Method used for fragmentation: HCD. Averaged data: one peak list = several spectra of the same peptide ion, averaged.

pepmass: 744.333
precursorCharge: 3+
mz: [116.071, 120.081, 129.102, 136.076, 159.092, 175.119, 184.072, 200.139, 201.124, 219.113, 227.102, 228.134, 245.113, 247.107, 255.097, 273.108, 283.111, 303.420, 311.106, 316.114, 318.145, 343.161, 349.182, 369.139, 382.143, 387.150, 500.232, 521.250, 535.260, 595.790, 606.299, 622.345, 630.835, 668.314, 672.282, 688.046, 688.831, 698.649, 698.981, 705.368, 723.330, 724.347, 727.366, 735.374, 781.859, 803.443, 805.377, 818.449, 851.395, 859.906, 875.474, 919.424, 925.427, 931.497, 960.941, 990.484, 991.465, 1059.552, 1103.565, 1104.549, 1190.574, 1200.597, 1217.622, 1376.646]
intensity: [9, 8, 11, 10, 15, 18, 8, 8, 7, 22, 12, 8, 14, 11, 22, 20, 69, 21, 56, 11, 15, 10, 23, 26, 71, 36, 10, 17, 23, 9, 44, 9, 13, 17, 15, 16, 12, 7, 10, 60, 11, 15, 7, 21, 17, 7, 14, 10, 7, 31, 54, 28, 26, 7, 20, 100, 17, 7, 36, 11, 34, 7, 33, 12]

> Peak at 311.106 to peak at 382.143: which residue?
Measured gap 71.037 versus residue mass 71.037: a match to alanine (A).

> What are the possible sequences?
M(ox)YAMGVDAWSLANHFSQMR [near certain, 99%]

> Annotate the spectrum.
175.119	y1
521.250	y4
668.314	y5
805.377	y6
919.424	y7
1190.574	y10
595.790	y10++
1376.646	y11
688.831	y11++
724.347	y12++
781.859	y13++
859.906	y15++
925.427	y16++
960.941	y17++
311.106	b2
382.143	b3
851.395	y15-NH3++
247.107	b2-CH4SO
318.145	b3-CH4SO
283.111	a2
201.124	int(SL)
343.161	int(GVDA)
500.232	int(HFSQ)
120.081	imm F
136.076	imm Y
159.092	imm W

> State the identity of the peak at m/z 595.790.
The peak at m/z 595.790 comes from y10++, that is, the last 10 residues (SLANHFSQMR), charge 2+.

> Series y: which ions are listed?
y1, y4, y5, y6, y7, y10, y11, y12, y13, y15, y16 and y17.

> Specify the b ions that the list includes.
b2 and b3.

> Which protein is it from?
Penicillin-binding protein activator LpoA (lpoA, P45464), residues 620 to 638.